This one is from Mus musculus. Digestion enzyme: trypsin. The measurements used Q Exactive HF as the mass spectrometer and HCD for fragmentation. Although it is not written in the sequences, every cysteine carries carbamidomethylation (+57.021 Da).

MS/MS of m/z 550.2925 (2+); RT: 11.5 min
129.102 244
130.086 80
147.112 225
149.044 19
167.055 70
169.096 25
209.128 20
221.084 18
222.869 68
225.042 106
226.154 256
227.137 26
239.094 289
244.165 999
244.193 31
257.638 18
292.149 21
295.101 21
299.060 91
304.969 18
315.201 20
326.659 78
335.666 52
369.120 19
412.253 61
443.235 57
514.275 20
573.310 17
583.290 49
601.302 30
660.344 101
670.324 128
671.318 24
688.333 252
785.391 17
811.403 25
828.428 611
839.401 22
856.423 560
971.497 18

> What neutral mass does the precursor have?
1098.570 Da, obtained as 2 × (m/z − 1.00728).

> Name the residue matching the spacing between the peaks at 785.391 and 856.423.
A difference of 71.032 is observed; it matches alanine (A), residue mass 71.037.

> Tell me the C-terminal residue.
The residue is lysine (K).

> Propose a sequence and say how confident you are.
RGASAASSPAPK - 99%

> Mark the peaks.
mz,ion
129.102,y1-H2O
130.086,y1-NH3
147.112,y1
169.096,internal PA
226.154,y2-H2O
227.137,y2-NH3
244.165,y2
257.638,b6^2+
292.149,b7-H2O^2+
315.201,y3
335.666,b8-H2O^2+
412.253,y4
443.235,b5
514.275,b6
573.310,a7
583.290,b7-H2O
601.302,b7
670.324,b8-H2O
688.333,b8
785.391,b9
828.428,a10
839.401,b10-NH3
856.423,b10

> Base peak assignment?
At m/z 244.165 the ion is y2, which denotes the last 2 residues (PK), charge 1+.

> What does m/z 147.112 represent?
m/z 147.112 is identified as y1, representing the last residue (K), charge 1+.

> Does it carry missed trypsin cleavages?
Missed cleavage count: 1; located after R1.